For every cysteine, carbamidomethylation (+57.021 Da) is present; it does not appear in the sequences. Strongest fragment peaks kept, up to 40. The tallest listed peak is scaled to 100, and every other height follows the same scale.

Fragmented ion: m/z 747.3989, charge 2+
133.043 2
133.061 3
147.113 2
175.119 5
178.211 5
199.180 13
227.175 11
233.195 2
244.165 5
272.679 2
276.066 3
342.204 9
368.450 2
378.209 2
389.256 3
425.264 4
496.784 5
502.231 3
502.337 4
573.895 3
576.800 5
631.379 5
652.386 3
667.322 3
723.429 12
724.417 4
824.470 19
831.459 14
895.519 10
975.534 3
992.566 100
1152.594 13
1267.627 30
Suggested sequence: LLDCPATAQVHLR 0.99
Mods: only the fixed ones; Calculated monoisotopic mass: 1492.7820 Da; Precursor error: +0.8 ppm; Explained intensity: 80%; Bond coverage: 9 of 12; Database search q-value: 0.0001; Protein: Zinc finger protein on ecdysone puffs isoform X1 (LOC113494806, A0A7E5VLA1); Location: 454-466; Observed mass: 1492.783 Da
Annotated peaks: 175.12: y1+ +R, 425.26: y3+ +HL, 652.39: y5+ +QV, 723.43: y6+ +A, 824.47: y7+ +T, 895.52: y8+ +A, 992.57: y9+ +P, 496.78: y9++, 1152.59: y10+ +C, 576.80: y10++, 1267.63: y11+ +D, 227.18: b2+ +LL, 342.20: b3+ +D, 502.23: b4+ +C, 975.53: y9-NH3+, 199.18: a2+, 276.07: DC internal, 133.04: Imm-C(cam)

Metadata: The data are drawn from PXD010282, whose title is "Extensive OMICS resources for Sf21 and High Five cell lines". Species listed for the study: Spodoptera frugiperda and Trichoplusia ni. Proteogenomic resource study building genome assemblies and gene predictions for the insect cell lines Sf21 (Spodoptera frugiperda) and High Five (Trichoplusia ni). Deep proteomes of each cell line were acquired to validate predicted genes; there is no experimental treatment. Conditions of this sample: strain: High Five; material: cells; extract: tryptic peptides, high pH reversed-phase prefractionated; method: MaxQuant Andromeda peak list, HCD FTMS. The protease here was trypsin. Fragments with a clear isotope pattern were recalculated as singly charged ions.